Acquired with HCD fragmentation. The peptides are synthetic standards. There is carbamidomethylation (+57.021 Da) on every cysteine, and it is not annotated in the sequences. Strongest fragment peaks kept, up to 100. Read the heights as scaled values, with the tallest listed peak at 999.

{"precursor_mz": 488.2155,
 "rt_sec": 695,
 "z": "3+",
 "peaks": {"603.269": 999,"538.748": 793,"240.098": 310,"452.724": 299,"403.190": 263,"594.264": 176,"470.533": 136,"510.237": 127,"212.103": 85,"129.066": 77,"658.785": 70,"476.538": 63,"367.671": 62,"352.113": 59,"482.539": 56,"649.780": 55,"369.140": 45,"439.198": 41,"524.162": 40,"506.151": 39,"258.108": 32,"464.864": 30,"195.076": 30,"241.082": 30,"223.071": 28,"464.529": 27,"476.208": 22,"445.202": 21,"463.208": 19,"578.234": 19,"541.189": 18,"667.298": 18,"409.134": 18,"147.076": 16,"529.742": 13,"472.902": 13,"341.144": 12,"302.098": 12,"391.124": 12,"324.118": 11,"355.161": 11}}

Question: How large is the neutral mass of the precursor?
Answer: The value is 1461.625 Da, the product of (m/z − 1.00728) and 3.

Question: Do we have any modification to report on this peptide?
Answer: No, nothing to report.

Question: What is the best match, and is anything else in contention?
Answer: EQEGDVARDCQR (confident, 99%)

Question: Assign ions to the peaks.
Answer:
* 603.27 = y10++
* 538.75 = y9++
* 240.10 = b2-H2O
* 452.72 = y7++
* 403.19 = y6++
* 594.26 = y10-H2O++
* 510.24 = y8++
* 658.79 = y11-NH3++
* 367.67 = y5++
* 482.54 = precursor-NH3+++
* 369.14 = b3-H2O
* 258.11 = b2
* 241.08 = b2-NH3
* 445.20 = y11+++
* 463.21 = y3
* 578.23 = y4
* 541.19 = b5-H2O
* 667.30 = y11++
* 529.74 = y9-H2O++
* 302.10 = internal EGD